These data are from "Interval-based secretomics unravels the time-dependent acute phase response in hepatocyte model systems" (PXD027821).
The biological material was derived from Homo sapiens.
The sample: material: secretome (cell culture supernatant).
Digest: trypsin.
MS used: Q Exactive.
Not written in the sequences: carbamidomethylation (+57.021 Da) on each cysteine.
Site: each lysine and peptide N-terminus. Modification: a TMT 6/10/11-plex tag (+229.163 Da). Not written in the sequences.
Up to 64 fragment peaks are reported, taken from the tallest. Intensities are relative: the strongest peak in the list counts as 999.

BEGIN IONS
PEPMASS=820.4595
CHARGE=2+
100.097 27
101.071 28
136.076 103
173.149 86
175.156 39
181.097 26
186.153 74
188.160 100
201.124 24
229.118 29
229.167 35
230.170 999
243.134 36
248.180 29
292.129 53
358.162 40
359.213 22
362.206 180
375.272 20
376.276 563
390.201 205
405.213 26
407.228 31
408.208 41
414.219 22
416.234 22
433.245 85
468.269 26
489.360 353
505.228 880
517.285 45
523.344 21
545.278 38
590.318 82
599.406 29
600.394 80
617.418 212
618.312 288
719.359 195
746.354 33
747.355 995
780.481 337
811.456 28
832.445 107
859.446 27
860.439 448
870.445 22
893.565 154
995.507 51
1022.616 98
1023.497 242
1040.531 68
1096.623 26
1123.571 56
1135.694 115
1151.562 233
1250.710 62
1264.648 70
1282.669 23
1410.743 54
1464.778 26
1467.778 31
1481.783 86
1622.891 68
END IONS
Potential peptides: {"CDLEIYQLK": "99%"}
PTMs: only the fixed ones; Formula: C68[13C]8H124N14[15N]2O21S; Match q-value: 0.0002; From protein: Periplakin (PPL, O60437)
Peaks accounted for: y1 376.276, y2 489.360, y3 617.418, y4 780.481, y5 893.565, y6 1022.616, y7 1135.694, y8 1250.710, b1 390.201, b2 505.228, b3 618.312, b4 747.355, b5 860.439, b6 1023.497, b7 1151.562, b8 1264.648, y3-H2O 599.406, y3-NH3 600.394, a1 362.206, a3 590.318, a4 719.359, a5 832.445, a6 995.507, a7 1123.571, prec-H2O 2+ 811.456, DL-CO internal 201.124, DL internal 229.118, LE internal 243.134, YQ internal 292.129, DLE internal 358.162, IYQ internal 405.213, immonium Q 101.071, immonium Y 136.076, tag ion 230.170